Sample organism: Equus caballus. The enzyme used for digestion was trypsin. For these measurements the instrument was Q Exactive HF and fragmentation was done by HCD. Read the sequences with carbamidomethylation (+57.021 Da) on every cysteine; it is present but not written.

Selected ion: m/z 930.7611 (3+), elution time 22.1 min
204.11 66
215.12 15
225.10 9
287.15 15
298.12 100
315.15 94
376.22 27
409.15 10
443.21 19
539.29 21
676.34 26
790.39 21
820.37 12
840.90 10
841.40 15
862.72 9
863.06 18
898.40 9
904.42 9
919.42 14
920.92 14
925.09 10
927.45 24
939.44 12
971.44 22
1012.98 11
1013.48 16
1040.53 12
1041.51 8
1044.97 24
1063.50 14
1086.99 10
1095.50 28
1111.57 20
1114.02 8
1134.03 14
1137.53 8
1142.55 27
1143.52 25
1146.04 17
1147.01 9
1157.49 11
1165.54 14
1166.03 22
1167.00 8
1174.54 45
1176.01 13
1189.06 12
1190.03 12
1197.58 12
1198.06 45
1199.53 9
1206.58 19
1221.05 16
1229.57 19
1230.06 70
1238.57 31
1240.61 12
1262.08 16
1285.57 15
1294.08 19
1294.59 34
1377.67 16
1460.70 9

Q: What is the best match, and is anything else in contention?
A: {"WQQGTTFTCGVM(ox)HEALHNHYTQK": 0.99}

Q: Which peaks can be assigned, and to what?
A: 376.22 = y3; 539.29 = y4; 676.34 = y5; 790.39 = y6; 927.45 = y7; 1040.53 = y8; 1111.57 = y9; 1240.61 = y10; 1377.67 = y11; 840.90 = y14 2+; 920.92 = y15 2+; 971.44 = y16 2+; 1044.97 = y17 2+; 1095.50 = y18 2+; 1146.04 = y19 2+; 1174.54 = y20 2+; 1238.57 = y21 2+; 315.15 = b2; 443.21 = b3; 1460.70 = y12-CH4SO; 939.44 = y16-CH4SO 2+; 1012.98 = y17-CH4SO 2+; 1063.50 = y18-CH4SO 2+; 1086.99 = y18-NH3 2+; 1165.54 = y20-H2O 2+; 1166.03 = y20-NH3 2+; 1229.57 = y21-H2O 2+; 1230.06 = y21-NH3 2+; 1294.08 = y22-NH3 2+; 298.12 = b2-NH3; 1199.53 = b20-NH3 2+; 287.15 = a2; 925.09 = p-NH3 3+; 409.15 = internal-FTC; 841.40 = y14 2+ isotope; 1013.48 = y17-CH4SO 2+ isotope; 1294.59 = y22-NH3 2+ isotope

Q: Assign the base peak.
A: You are looking at b2-NH3 at m/z 298.12, which corresponds to the first 2 residues (WQ), charge 1+ after loss of ammonia.

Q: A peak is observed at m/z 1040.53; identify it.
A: The ion observed at m/z 1040.53 is y8. It represents the last 8 residues (LHNHYTQK), charge 1+.

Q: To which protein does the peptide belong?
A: Immunoglobulin gamma 1 heavy chain constant region (IGHC1, Q95M34), residues 307 to 329.

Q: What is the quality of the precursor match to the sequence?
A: Error in ppm: +6.3 (calculated m/z 930.7552).